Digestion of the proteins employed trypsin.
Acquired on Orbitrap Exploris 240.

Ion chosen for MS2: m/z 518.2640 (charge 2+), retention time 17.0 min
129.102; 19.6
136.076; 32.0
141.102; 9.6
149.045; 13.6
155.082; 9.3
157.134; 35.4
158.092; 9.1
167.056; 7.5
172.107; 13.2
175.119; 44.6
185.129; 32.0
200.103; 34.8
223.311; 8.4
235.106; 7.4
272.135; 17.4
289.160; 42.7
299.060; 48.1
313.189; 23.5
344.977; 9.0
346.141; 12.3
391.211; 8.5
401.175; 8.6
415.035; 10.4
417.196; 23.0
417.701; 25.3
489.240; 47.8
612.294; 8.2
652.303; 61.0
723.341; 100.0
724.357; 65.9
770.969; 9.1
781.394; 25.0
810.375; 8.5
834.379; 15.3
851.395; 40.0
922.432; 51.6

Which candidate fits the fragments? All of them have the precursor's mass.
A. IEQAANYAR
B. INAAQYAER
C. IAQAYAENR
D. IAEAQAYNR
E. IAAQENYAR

C, peptide IAQAYAENR. Matched b and y ions per candidate: 2 for A, 2 for B, 9 for C, 5 for D and 5 for E.

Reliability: 99%
Assigned peaks:
136.08 Y immonium
157.13 a2
158.09 y1-NH3
172.11 int AQ-CO
175.12 y1
185.13 b2
200.10 int AQ
235.11 int AY
272.14 y2-NH3
289.16 y2
313.19 b3
401.18 y3-NH3
417.20 y7-H2O^2
489.24 y4
652.30 y5
723.34 y6
834.38 y7-NH3
851.40 y7
922.43 y8